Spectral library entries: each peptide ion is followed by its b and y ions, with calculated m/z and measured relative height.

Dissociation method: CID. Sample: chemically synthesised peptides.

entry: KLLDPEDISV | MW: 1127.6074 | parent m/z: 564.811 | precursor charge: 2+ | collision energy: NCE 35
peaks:
1011.536; 2680 [b9]
1000.520; 34 [y9]
924.504; 9999 [b8]
887.436; 185 [y8]
811.420; 1481 [b7]
774.352; 1631 [y7]
696.393; 596 [b6]
659.325; 3188 [y6]
506.271; 9506 [b9(2+)]
470.297; 3728 [b4]
462.755; 1550 [b8(2+)]
433.229; 215 [y4]
406.213; 120 [b7(2+)]
355.270; 1362 [b3]
318.202; 338 [y3]
284.179; 6 [b5(2+)]
242.186; 91 [b2]
205.118; 3491 [y2]
//

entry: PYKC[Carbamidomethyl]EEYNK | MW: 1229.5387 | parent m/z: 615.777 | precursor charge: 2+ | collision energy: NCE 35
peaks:
1133.493; 239 [y8]
1084.440; 8041 [b8]
970.430; 9999 [y7]
970.398; 9999 [b7]
842.335; 8896 [y6]
807.334; 1251 [b6]
682.304; 949 [y5]
678.292; 6396 [b5]
567.250; 5302 [y8(2+)]
553.262; 4138 [y4]
549.249; 3503 [b4]
542.724; 4606 [b8(2+)]
424.219; 1130 [y3]
421.671; 1667 [y6(2+)]
404.171; 795 [b6(2+)]
389.218; 5610 [b3]
277.134; 1135 [y4(2+)]
275.128; 1217 [b4(2+)]
261.156; 4973 [y2]
261.123; 4973 [b2]
//

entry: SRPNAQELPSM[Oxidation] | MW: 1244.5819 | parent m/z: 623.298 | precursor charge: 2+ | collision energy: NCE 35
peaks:
1080.543; 370 [b10]
1002.456; 992 [y9]
993.511; 60 [b9]
905.403; 7 [y8]
896.458; 9999 [b8]
791.360; 67 [y7]
783.374; 1255 [b7]
720.323; 222 [y6]
654.332; 482 [b6]
592.265; 267 [y5]
540.775; 132 [b10(2+)]
526.273; 332 [b5]
497.259; 420 [b9(2+)]
463.222; 1046 [y4]
455.236; 88 [b4]
448.733; 84 [b8(2+)]
392.191; 19 [b7(2+)]
350.138; 6030 [y3]
341.193; 10 [b3]
327.670; 3 [b6(2+)]
253.085; 475 [y2]
244.140; 309 [b2]
//

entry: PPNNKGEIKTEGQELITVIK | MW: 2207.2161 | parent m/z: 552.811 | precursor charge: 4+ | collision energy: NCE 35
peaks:
1358.789; 3 [y12]
1265.648; 6 [b12]
1230.694; 71 [y11]
1208.627; 38 [b11]
1129.646; 38 [y10]
1079.584; 40 [b10]
1031.563; 12 [b19(2+)]
1007.563; 25 [y18(2+)]
1000.604; 190 [y9]
978.537; 99 [b9]
975.021; 1327 [b18(2+)]
950.541; 91 [y17(2+)]
943.582; 99 [y8]
925.486; 594 [b17(2+)]
893.520; 105 [y16(2+)]
874.963; 628 [b16(2+)]
850.442; 335 [b8]
829.472; 1922 [y15(2+)]
818.420; 5190 [b15(2+)]
815.524; 3073 [y7]
800.961; 657 [y14(2+)]
761.878; 9999 [b14(2+)]
737.358; 797 [b7]
736.440; 1567 [y13(2+)]
697.357; 4038 [b13(2+)]
686.481; 5190 [y6]
679.898; 652 [y12(2+)]
672.044; 798 [y18(3+)]
650.349; 873 [b18(3+)]
633.328; 1256 [b12(2+)]
617.327; 1132 [b17(3+)]
615.851; 363 [y11(2+)]
608.315; 207 [b6]
604.817; 861 [b11(2+)]
596.016; 967 [y16(3+)]
583.644; 973 [b16(3+)]
573.397; 9369 [y5]
565.327; 335 [y10(2+)]
551.294; 5 [b5]
545.949; 44 [b15(3+)]
540.296; 1670 [b10(2+)]
534.310; 3872 [y14(3+)]
500.806; 411 [y9(2+)]
491.296; 498 [y13(3+)]
489.772; 583 [b9(2+)]
472.295; 394 [y8(2+)]
465.241; 1313 [b13(3+)]
460.313; 7929 [y4]
453.601; 1125 [y12(3+)]
425.725; 1286 [b8(2+)]
423.199; 542 [b4]
422.554; 382 [b12(3+)]
408.265; 234 [y7(2+)]
403.547; 240 [b11(3+)]
369.182; 485 [b7(2+)]
360.533; 254 [b10(3+)]
359.265; 687 [y3]
343.744; 414 [y6(2+)]
309.156; 220 [b3]
304.661; 121 [b6(2+)]
287.202; 339 [y5(2+)]
276.150; 114 [b5(2+)]
260.197; 909 [y2]
195.113; 157 [b2]
180.136; 4 [y3(2+)]
//

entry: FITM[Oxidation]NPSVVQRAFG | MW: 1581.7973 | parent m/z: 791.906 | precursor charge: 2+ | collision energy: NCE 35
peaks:
1435.736; 36 [y13]
1360.704; 249 [b12]
1322.652; 710 [y12]
1289.667; 220 [b11]
1221.604; 422 [y11]
1133.566; 1085 [b10]
1074.569; 1985 [y10]
1005.507; 1310 [b9]
960.526; 6005 [y9]
906.439; 1678 [b8]
863.473; 1049 [y8]
807.371; 248 [b7]
776.441; 972 [y7]
754.390; 9999 [b13(2+)]
720.339; 728 [b6]
718.372; 447 [y13(2+)]
680.856; 5898 [b12(2+)]
677.373; 5102 [y6]
661.830; 4585 [y12(2+)]
645.337; 2241 [b11(2+)]
623.286; 1809 [b5]
611.306; 364 [y11(2+)]
578.305; 2785 [y5]
537.788; 218 [y10(2+)]
509.243; 514 [b4]
480.767; 127 [y9(2+)]
450.246; 1866 [y4]
432.240; 57 [y8(2+)]
362.207; 400 [b3]
294.145; 41 [y3]
261.160; 135 [b2]
223.108; 22 [y2]
//

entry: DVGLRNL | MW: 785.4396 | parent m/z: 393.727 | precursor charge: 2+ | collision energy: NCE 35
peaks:
671.420; 6 [y6]
655.352; 193 [b6]
572.352; 9999 [y5]
541.309; 143 [b5]
515.330; 375 [y4]
402.246; 1035 [y3]
385.208; 2198 [b4]
336.214; 118 [y6(2+)]
328.180; 70 [b6(2+)]
286.679; 152 [y5(2+)]
272.124; 350 [b3]
271.158; 14 [b5(2+)]
258.169; 3 [y4(2+)]
246.145; 81 [y2]
215.103; 3327 [b2]
132.102; 75 [y1]
//

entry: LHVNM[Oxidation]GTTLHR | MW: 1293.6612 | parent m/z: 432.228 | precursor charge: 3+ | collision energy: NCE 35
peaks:
983.498; 78 [b9]
945.457; 29 [y8]
870.414; 208 [b8]
831.414; 84 [y7]
769.366; 251 [b7]
684.379; 565 [y6]
668.318; 502 [b6]
627.357; 543 [y5]
611.297; 327 [b5]
591.296; 1072 [y10(2+)]
560.782; 821 [b10(2+)]
526.310; 4277 [y4]
522.766; 9999 [y9(2+)]
473.232; 1899 [y8(2+)]
464.262; 1495 [b4]
435.711; 4 [b8(2+)]
425.262; 1820 [y3]
416.211; 417 [y7(2+)]
385.187; 1027 [b7(2+)]
350.219; 1093 [b3]
342.693; 127 [y6(2+)]
334.663; 305 [b6(2+)]
314.182; 282 [y5(2+)]
312.178; 1975 [y2]
306.152; 532 [b5(2+)]
263.658; 673 [y4(2+)]
251.150; 5624 [b2]
213.135; 191 [y3(2+)]
175.119; 724 [y1]
156.593; 173 [y2(2+)]
126.079; 4 [b2(2+)]
//

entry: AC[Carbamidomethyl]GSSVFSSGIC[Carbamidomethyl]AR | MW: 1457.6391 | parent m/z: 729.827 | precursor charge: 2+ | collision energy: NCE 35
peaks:
1387.609; 3 [y13]
1284.535; 285 [b13]
1227.579; 1832 [y12]
1213.498; 279 [b12]
1170.557; 445 [y11]
1083.525; 1528 [y10]
1053.467; 935 [b11]
996.493; 1798 [y9]
940.383; 210 [b10]
897.425; 9999 [y8]
883.361; 392 [b9]
796.329; 360 [b8]
750.356; 4982 [y7]
709.297; 780 [b7]
694.308; 931 [y13(2+)]
663.324; 2798 [y6]
614.293; 390 [y12(2+)]
576.292; 2267 [y5]
562.229; 1185 [b6]
542.266; 65 [y10(2+)]
519.271; 763 [y4]
463.161; 259 [b5]
449.216; 30 [y8(2+)]
406.187; 2368 [y3]
376.129; 281 [b4]
289.096; 195 [b3]
246.156; 274 [y2]
232.075; 351 [b2]
//